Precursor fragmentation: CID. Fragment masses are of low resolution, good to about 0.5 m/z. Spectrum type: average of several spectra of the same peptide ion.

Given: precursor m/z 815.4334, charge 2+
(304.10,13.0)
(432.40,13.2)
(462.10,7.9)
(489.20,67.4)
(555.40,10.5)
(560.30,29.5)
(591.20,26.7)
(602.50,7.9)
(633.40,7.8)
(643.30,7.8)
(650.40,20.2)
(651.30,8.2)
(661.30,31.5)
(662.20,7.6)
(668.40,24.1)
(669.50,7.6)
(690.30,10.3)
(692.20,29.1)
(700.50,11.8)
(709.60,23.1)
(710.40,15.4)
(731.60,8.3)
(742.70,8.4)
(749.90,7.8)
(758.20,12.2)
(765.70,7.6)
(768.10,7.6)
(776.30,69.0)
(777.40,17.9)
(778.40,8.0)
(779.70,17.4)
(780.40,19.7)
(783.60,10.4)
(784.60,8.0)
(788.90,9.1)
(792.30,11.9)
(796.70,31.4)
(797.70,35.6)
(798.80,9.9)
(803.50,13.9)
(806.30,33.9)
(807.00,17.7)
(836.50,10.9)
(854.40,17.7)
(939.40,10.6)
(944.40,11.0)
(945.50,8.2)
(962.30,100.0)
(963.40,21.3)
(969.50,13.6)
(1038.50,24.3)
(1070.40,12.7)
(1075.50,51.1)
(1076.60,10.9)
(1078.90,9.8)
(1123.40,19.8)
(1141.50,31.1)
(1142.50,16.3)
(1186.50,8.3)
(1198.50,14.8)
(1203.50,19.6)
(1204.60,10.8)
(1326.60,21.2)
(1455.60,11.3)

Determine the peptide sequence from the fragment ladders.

Neutral mass 1628.852 Da (precursor m/z 815.4334, 2+).

y series, read from the C-terminus, beginning at water plus a proton (19.018):
y2 304.10: +285.08 = a gap, perhaps E + R, or V + W
y4 489.20: +185.10 = a gap, perhaps A + N, or G + K/Q
y5 560.30: +71.10 = A
y6 661.30: +101.00 = T
y7 776.30: +115.00 = D
y8 962.30: +186.00 = W
y9 1075.50: +113.20 = L/I
y10 1203.50: +128.00 = K/Q
Last y ion to MH+: 426.36 = a stretch that the mass alone does not identify

b series, N-terminal end first, starting from the mass of a proton (1.007):
b 555.40: +554.39 = a stretch that the mass alone does not identify
b 668.40: +113.00 = L/I
b 854.40: +186.00 = W
b 969.50: +115.10 = D
b 1070.40: +100.90 = T
b 1141.50: +71.10 = A
b 1198.50: +57.00 = G
b 1326.60: +128.10 = K/Q
b 1455.60: +129.00 = E
End of the b ladder to MH+ - H2O: 156.25 = R

Together the steps give (426.36 Da)(K/Q)LWDTAG(K/Q)ER, with each open stretch written as its mass. Leu and Ile weigh the same, so both are written L.

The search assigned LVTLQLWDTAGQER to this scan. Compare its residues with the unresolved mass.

- LVTL: calculated 426.284, observed 426.36
The whole peptide comes to 1628.852 Da, against 1628.852 measured.

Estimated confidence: 0.99
Assignments:
y8: 962.30
y7: 776.30
y4: 489.20
y9: 1075.50
precursor-18^2: 806.30
y6: 661.30
b10: 1141.50
y5: 560.30
b6: 668.40
y12^2: 709.60
y8+i: 963.40
b12: 1326.60
b6-18: 650.40
y10: 1203.50
y7+i: 777.40
b7: 854.40
b10+i: 1142.50
b11: 1198.50
b8: 969.50
y2: 304.10
b9: 1070.40
b13: 1455.60
y8-18: 944.40
y9+i: 1076.60
b7-18: 836.50
y10+i: 1204.60
b5: 555.40
y10-17: 1186.50
y8-18+i: 945.50
y10^2: 602.50
y6-18: 643.30
y13-18^2: 749.90
y6+i: 662.20
b6+i: 669.50